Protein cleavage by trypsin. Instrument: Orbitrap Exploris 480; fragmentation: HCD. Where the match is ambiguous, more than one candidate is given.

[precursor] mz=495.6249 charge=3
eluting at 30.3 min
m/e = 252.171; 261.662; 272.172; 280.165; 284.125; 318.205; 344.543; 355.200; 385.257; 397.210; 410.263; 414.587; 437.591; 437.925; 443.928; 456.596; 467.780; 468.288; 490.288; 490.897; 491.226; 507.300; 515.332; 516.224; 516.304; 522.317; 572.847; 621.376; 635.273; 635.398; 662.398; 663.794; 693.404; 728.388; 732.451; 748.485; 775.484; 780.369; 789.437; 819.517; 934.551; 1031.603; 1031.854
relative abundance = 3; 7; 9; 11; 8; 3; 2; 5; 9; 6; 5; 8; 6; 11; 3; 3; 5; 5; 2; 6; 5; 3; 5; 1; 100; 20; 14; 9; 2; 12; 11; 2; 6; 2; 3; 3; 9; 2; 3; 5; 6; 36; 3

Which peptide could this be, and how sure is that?
VGSPLPDALIHLPR [very strong, 99%]

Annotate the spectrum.
y4++ at 261.662 | y2 at 272.172 | int(PDA) at 284.125 | y5++ at 318.205 | int(GSPL) at 355.200 | y3 at 385.257 | int(LPDA) at 397.210 | y7++ at 410.263 | y11+++ at 414.587 | y8++ at 467.780 | y9-H2O++ at 507.300 | y9++ at 516.304 | y4 at 522.317 | y10++ at 572.847 | y11++ at 621.376 | y5 at 635.398 | y13++ at 693.404 | y6 at 748.485 | y7 at 819.517 | y8 at 934.551 | y9 at 1031.603